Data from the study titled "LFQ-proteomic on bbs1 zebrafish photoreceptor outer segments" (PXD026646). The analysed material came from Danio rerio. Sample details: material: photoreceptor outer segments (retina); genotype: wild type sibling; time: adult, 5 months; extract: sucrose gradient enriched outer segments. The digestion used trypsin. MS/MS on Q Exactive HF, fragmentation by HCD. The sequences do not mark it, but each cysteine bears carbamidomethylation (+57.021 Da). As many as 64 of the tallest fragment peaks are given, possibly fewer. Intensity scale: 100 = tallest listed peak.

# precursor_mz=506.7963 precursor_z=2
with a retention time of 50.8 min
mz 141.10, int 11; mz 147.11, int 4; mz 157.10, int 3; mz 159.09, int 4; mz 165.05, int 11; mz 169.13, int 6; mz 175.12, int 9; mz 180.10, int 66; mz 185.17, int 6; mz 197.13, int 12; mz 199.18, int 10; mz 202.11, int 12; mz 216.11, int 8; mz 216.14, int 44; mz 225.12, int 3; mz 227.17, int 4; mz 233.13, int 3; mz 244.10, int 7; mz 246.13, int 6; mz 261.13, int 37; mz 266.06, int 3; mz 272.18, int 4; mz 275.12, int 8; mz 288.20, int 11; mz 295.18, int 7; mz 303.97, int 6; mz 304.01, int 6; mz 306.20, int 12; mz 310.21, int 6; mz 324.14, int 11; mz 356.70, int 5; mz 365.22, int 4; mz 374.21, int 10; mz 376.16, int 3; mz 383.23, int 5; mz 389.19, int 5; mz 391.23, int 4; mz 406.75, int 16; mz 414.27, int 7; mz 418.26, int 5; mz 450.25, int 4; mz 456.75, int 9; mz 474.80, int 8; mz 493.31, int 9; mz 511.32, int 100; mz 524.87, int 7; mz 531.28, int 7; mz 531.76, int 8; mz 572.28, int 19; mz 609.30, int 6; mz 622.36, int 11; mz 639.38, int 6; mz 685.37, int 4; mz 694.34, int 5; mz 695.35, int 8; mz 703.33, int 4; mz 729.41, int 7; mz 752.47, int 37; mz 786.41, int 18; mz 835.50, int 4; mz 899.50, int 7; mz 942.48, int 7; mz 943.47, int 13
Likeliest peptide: IM[Oxidation]LQPPAVK, probability 0.99
Molecular formula: C46H81N11O12S; Calculated monoisotopic mass: 1011.5787 Da; Protein: Transporter (slc6a1a, F1QUY7); Location: 568-576; Protein's organism: Danio rerio
Marked peaks:
* 147.11 = y1+
* 197.13 = b2-CH4SO+
* 233.13 = a2+
* 261.13 = b2+
* 310.21 = b3-CH4SO+
* 365.22 = int(PPAV)
* 374.21 = b3+
* 389.19 = int(M[Oxidation]LQ)
* 414.27 = y4+
* 418.26 = y8-CH4SO++
* 450.25 = y8++
* 474.80 = precursor-CH4SO++
* 511.32 = y5+
* 622.36 = y6-NH3+
* 639.38 = y6+
* 752.47 = y7+
* 835.50 = y8-CH4SO+
* 899.50 = y8+